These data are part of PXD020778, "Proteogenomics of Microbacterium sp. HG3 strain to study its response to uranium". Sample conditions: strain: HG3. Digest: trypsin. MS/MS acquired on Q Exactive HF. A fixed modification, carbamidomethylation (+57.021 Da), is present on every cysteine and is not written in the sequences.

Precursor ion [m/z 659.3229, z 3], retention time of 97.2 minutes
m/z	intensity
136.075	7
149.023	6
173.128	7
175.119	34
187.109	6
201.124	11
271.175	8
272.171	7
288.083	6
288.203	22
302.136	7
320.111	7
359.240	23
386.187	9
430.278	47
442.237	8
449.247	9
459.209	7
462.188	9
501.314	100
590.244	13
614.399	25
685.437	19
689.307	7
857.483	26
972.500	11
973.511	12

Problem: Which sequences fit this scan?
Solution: MGMAAGAVSDLDGDALAAALR
Chance of being right: 99%

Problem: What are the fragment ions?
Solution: 175.119 (y1); 288.203 (y2); 359.240 (y3); 430.278 (y4); 501.314 (y5); 614.399 (y6); 685.437 (y7); 857.483 (y9); 972.500 (y10); 320.111 (b3); 462.188 (b5); 590.244 (b7); 689.307 (b8); 271.175 (y2-NH3); 187.109 (internal VS); 288.083 (internal DGD); 302.136 (internal VSD); 973.511 (y10 isotope)

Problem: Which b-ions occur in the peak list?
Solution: b3, b5, b7 and b8.

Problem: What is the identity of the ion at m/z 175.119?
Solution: m/z 175.119 is labelled y1, which refers to the last residue (R), charge 1+.